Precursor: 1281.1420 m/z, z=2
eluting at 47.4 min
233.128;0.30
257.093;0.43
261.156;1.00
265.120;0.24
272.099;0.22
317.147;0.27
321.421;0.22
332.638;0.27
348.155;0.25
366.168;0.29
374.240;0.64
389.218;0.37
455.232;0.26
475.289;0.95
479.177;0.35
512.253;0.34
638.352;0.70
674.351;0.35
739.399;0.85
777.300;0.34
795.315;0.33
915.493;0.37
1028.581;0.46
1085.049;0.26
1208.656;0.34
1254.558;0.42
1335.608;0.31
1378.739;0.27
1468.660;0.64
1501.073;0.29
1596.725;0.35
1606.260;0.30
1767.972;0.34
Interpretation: ASGTFSEDPYKAVDQLITYTLNK
Confidence: 0.99
Backbone bonds with an ion: 11 of 22 | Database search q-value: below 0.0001 | From protein: Uridine phosphorylase (Fjoh_2837, A5FG12) | Residues the ladder does not order: A1-T4, F5-D8, P9-A12, N22-K23
Peak identities: 261.156 = y2+ | 374.240 = y3+ | 475.289 = y4+ | 638.352 = y5+ | 739.399 = y6+ | 1208.656 = y10+ | 317.147 = b4+ | 795.315 = b8+ | 1254.558 = b12+ | 1468.660 = b14+ | 1596.725 = b15+ | 777.300 = b8-H2O+ | 1335.608 = b13-H2O+ | 265.120 = internal TY | 348.155 = internal TYT-H2O | 366.168 = internal TYT | 389.218 = internal PYK | 479.177 = internal FSED | 674.351 = internal PYKAVD

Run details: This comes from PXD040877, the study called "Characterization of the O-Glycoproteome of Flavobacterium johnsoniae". Taxonomy: Flavobacterium johnsoniae UW101. Sample conditions: strain: UW101; extract: SDS-PAGE gel bands, trypsin digest. Cleavage enzyme: trypsin. Instrument = Orbitrap Fusion Lumos.